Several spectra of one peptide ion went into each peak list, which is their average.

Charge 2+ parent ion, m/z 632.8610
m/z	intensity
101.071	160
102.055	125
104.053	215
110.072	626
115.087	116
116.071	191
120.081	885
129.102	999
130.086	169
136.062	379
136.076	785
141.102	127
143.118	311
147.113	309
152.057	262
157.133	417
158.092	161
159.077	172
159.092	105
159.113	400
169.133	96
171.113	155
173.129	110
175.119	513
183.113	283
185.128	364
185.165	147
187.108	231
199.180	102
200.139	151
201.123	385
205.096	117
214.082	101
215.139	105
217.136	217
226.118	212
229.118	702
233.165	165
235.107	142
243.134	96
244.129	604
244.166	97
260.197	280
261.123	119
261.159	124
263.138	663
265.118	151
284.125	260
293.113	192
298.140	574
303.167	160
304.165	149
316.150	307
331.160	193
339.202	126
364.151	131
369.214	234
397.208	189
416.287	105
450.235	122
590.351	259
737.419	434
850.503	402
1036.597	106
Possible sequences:
1) LDSVLFSSGVLK, probability 99%
Mods: none; Intensity explained: 43%
What each peak is: y1 = 147.113, y2 = 260.197, y4 = 416.287, y6 = 590.351, y7 = 737.419, y7 2+ = 369.214, y8 = 850.503, y10 = 1036.597, b2 = 229.118, b3 = 316.150, y1-H2O = 129.102, y1-NH3 = 130.086, b3-H2O = 298.140, b4-H2O = 397.208, a2 = 201.123, internal-SGV-H2O = 226.118, internal-SGV = 244.129, internal-SSGV = 331.160, imm(F) = 120.081

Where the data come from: Species of origin: Escherichia coli. Fragmentation mode: HCD.